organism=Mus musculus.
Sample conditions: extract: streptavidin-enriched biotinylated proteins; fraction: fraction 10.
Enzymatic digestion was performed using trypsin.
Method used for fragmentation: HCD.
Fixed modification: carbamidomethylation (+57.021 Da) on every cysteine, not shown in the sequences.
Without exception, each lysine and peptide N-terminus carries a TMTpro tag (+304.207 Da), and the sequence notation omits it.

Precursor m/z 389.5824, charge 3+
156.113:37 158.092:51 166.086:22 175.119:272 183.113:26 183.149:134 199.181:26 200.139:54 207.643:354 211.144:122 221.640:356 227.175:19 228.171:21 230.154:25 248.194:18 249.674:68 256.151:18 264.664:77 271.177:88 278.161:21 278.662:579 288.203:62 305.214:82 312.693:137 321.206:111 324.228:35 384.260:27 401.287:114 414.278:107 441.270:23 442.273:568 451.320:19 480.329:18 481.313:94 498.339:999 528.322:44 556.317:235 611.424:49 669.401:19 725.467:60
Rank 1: HNIPLLR - 0.99
Monoisotopic mass: 1165.7256 Da; Matched intensity: 81%; Backbone bonds with an ion: 6 of 6; Measured neutral mass: 1165.725 Da; Peptide ends: one end was not made by the enzyme
Fragment annotation: 158.092 [y1-NH3]; 175.119 [y1]; 183.149 [internal IP-CO]; 199.181 [internal LL-CO]; 211.144 [internal IP]; 221.640 [b1^2+]; 227.175 [internal LL]; 249.674 [y4^2+]; 271.177 [y2-NH3]; 278.662 [b2^2+]; 288.203 [y2]; 305.214 [whole tag]; 324.228 [internal IPL]; 384.260 [y3-NH3]; 401.287 [y3]; 414.278 [a1]; 442.273 [b1]; 480.329 [y4-H2O]; 481.313 [y4-NH3]; 498.339 [y4]; 528.322 [a2]; 556.317 [b2]; 611.424 [y5]; 669.401 [b3]; 725.467 [y6]